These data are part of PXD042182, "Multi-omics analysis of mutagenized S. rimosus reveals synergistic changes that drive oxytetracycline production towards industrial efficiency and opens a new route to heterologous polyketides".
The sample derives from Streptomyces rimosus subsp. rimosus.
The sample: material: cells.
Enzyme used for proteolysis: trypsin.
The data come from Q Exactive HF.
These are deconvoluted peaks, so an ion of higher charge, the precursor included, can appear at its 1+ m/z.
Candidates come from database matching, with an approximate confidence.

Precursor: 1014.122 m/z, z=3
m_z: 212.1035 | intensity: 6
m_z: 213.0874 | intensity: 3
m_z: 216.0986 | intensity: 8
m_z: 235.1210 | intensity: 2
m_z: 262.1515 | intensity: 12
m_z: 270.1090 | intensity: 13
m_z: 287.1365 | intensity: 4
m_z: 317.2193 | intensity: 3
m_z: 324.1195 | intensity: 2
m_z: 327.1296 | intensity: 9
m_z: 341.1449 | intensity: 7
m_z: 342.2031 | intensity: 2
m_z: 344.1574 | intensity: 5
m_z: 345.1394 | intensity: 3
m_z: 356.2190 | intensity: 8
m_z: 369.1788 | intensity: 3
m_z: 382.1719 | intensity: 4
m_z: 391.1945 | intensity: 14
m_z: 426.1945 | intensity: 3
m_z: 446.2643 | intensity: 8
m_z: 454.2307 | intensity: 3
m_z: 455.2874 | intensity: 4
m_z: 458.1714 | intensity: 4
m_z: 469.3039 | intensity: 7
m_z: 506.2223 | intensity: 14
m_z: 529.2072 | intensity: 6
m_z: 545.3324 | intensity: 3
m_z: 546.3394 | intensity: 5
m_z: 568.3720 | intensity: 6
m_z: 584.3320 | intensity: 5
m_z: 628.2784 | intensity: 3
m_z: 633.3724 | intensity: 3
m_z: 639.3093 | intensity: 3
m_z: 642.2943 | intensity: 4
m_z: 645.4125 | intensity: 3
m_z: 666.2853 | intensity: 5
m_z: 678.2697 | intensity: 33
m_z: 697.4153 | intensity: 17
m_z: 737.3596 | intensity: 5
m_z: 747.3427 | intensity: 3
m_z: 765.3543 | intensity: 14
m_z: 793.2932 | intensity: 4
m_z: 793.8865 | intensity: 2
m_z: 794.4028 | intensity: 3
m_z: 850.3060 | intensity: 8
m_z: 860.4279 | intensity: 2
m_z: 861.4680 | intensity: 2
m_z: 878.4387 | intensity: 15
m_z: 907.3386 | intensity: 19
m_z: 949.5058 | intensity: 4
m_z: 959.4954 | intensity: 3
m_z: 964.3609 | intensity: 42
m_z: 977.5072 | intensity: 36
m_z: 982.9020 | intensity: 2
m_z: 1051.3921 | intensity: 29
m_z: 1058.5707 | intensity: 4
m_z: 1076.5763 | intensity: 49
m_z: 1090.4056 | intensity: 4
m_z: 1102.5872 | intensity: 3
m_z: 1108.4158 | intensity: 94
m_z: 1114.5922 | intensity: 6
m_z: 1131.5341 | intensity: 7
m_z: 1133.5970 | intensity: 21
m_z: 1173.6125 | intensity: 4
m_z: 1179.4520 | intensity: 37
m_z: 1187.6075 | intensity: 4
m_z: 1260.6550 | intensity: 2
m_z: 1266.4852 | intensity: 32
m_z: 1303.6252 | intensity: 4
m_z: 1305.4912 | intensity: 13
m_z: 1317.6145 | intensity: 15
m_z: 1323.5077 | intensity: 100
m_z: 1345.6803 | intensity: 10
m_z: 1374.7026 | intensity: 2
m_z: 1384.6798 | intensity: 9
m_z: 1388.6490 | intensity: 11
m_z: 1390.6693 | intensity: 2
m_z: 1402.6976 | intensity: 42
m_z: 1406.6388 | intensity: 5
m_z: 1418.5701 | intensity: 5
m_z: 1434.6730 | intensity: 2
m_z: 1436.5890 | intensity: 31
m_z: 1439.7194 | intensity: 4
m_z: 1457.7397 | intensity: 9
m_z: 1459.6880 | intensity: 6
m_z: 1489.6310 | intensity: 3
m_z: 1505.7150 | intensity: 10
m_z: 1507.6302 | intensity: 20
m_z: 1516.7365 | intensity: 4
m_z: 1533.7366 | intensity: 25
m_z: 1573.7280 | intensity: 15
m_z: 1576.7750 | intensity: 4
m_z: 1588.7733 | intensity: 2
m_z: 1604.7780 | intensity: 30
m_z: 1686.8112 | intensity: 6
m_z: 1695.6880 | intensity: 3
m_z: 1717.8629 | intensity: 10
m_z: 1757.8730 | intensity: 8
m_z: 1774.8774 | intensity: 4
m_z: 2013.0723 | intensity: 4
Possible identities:
  SQESPHVLVVGPDGMALGSAGSGGGDGDDESR [0.99]
Mods: none
Formula: C122H194N38O51S
Calculated mass: 3039.3476 Da
Matched intensity: 77%
Bond coverage: 24 of 31
Organism: Streptomyces rimosus
Identified fragments: 213.0874 = internal PD; 216.0986 = b2; 235.1210 = internal PH; 262.1515 = y2; 270.1090 = internal GPD; 327.1296 = b3-H2O; 345.1394 = b3; 369.1788 = internal VGPD; 391.1945 = y3; 506.2223 = y4; 546.3394 = internal PHVLV; 645.4125 = internal PHVLVV; 666.2853 = b6; 678.2697 = y6; 737.3596 = a7; 747.3427 = b7-H2O; 765.3543 = b7; 793.2932 = y7; 793.8865 = b16-H2O++; 860.4279 = b8-H2O; 878.4387 = b8; 907.3386 = y9; 949.5058 = a9; 959.4954 = b9-H2O; 964.3609 = y10; 977.5072 = b9; 982.9020 = y22++; 1051.3921 = y11; 1058.5707 = b10-H2O; 1076.5763 = b10; 1090.4056 = y12-H2O; 1108.4158 = y12; 1133.5970 = b11; 1179.4520 = y13; 1266.4852 = y14; 1305.4912 = y15-H2O; 1323.5077 = y15; 1345.6803 = b13; 1374.7026 = a14; 1384.6798 = b14-H2O; 1402.6976 = b14; 1418.5701 = y16-H2O; 1436.5890 = y16; 1489.6310 = y17-H2O; 1507.6302 = y17; 1533.7366 = b15; 1576.7750 = a16; 1604.7780 = b16; 1695.6880 = y19; 1717.8629 = b17; 1774.8774 = b18